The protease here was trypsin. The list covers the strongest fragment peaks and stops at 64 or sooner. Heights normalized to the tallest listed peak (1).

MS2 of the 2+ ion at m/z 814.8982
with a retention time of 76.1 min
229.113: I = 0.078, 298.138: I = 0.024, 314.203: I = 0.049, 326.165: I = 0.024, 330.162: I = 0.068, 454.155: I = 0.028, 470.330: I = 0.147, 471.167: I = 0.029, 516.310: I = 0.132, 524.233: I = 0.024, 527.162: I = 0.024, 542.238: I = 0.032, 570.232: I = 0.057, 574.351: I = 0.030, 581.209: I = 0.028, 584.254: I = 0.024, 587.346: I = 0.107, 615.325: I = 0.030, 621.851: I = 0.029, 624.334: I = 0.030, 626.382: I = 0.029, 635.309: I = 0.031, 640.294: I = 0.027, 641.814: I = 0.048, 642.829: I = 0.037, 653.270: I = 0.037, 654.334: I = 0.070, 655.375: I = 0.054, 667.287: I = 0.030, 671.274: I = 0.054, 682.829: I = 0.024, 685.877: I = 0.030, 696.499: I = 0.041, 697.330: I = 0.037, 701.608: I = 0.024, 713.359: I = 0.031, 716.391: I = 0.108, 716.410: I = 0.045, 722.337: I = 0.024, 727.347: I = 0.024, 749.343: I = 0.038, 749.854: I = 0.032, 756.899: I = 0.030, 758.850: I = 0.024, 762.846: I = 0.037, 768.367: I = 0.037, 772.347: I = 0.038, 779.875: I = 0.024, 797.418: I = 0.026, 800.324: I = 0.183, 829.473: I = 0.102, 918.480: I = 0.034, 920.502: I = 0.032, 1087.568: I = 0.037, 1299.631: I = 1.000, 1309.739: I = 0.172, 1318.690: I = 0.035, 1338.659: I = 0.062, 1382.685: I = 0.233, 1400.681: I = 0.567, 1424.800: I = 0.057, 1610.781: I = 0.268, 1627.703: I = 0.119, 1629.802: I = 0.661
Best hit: LDTPDEELEALIDR
P(correct): 0.99
Modifications: none; Mass error: -7.5 ppm; Share of listed intensity explained: 46%; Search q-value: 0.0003
Assignments:
516.310 → y4
587.346 → y5
716.391 → y6
829.473 → y7
1299.631 → y11
1400.681 → y12
229.113 → b2
330.162 → b3
542.238 → b5
800.324 → b7
641.814 → y11-17^2
749.343 → y13-18^2
524.233 → b5-18
653.270 → b6-18
471.167 → internal PDEE
584.254 → internal PDEEL